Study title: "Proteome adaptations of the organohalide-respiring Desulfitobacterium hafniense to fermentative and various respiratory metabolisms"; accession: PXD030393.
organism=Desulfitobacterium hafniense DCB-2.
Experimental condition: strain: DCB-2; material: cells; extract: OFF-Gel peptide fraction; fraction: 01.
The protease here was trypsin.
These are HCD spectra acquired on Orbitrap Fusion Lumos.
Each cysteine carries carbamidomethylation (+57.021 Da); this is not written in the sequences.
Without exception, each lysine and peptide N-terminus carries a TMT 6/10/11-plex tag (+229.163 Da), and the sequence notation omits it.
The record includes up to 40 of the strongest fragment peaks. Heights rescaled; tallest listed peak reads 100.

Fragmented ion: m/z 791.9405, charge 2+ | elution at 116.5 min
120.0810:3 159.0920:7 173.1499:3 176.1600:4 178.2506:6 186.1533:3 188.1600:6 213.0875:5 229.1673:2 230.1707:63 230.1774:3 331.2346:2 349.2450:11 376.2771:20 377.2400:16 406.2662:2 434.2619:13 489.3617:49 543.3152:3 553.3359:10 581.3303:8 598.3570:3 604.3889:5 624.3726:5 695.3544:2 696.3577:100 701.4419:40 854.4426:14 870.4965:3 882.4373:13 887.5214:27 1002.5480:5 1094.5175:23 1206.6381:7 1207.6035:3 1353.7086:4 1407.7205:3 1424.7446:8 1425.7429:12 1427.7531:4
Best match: FGFDWPDLK - near certain
Molecular formula: C72[13C]8H113N13[15N]2O18; Matched intensity: 86%; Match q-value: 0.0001; Observed mass: 1581.866 Da
Peak identities: 120.0810 F immonium; 159.0920 W immonium; 213.0875 int PD; 230.1707 tag ion; 349.2450 a1; 376.2771 y1; 377.2400 b1; 406.2662 a2; 434.2619 b2; 489.3617 y2; 553.3359 a3; 581.3303 b3; 604.3889 y3; 696.3577 b4; 701.4419 y4; 854.4426 a5; 870.4965 y5-17; 882.4373 b5; 887.5214 y5; 1002.5480 y6; 1094.5175 b7; 1206.6381 y8; 1207.6035 b8